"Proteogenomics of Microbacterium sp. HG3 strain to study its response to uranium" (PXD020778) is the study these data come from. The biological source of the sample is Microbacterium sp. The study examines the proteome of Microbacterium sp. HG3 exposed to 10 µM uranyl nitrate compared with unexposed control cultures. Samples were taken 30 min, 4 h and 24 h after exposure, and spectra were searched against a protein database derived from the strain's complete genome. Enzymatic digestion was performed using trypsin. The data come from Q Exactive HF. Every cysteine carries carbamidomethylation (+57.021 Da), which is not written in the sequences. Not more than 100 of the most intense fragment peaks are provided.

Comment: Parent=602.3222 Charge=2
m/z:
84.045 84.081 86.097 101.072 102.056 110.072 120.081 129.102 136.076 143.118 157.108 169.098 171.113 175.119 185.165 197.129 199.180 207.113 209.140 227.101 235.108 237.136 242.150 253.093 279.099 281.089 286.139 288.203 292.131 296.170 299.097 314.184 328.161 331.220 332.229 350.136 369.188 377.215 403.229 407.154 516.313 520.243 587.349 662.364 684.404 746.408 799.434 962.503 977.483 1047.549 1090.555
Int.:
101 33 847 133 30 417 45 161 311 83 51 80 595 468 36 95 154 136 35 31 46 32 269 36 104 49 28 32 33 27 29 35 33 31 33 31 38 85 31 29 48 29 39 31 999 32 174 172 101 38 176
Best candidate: LGAYDPALLDR, almost certain
Modified residues: none
Formula: C54H86N14O17
Theoretical neutral mass: 1202.6295 Da
Precursor error: +0.3 ppm
Neutral mass: 1202.630 Da
Labelled peaks: 684.404 (y6+), 86.097 (Imm-L/I), 171.113 (b2+), 175.119 (y1+), 136.076 (Imm-Y), 242.150 (b3+), 1090.555 (y10+), 799.434 (y7+), 962.503 (y8+), 207.113 (int(AY-CO)), 279.099 (int(YD)), 143.118 (a2+), 169.098 (int(PA)), 157.108 (y1-H2O+), 516.313 (y4+), 235.108 (int(AY)), 587.349 (y5+), 292.131 (int(GAY)), 403.229 (y3+), 350.136 (int(AYD)), 520.243 (b5+), 407.154 (int(GAYD))